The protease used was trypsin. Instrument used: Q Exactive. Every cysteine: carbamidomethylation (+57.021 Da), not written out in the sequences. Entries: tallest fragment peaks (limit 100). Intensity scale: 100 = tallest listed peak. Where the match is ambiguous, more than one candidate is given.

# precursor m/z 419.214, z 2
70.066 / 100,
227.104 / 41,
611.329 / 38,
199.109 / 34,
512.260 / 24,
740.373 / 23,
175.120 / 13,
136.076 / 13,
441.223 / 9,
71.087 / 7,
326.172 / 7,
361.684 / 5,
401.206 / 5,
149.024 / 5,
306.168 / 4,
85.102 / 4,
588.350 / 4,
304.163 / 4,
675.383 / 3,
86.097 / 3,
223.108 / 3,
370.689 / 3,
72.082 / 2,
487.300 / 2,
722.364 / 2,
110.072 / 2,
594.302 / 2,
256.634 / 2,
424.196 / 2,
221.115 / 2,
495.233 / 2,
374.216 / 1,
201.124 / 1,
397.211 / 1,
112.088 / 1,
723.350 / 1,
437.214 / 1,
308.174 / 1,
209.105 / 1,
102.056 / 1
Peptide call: PEVAHER (confidence 99%)
Chemical formula: C35H56N12O12
Matched intensity: 86%
Bonds covered: 6 of 6
Precursor neutral mass: 836.413 Da
Specificity: one end was not made by the enzyme
Interpreted peaks: 175.120 -> y1 | 304.163 -> y2 | 441.223 -> y3 | 512.260 -> y4 | 256.634 -> y4^2+ | 611.329 -> y5 | 306.168 -> y5^2+ | 740.373 -> y6 | 370.689 -> y6^2+ | 227.104 -> b2 | 326.172 -> b3 | 397.211 -> b4 | 424.196 -> y3-NH3 | 495.233 -> y4-NH3 | 594.302 -> y5-NH3 | 722.364 -> y6-H2O | 723.350 -> y6-NH3 | 361.684 -> y6-H2O^2+ | 199.109 -> a2 | 209.105 -> int(AH) | 308.174 -> int(VAH) | 437.214 -> int(EVAH) | 70.066 -> imm P | 72.082 -> imm V | 102.056 -> imm E | 110.072 -> imm H | 112.088 -> imm R-NH3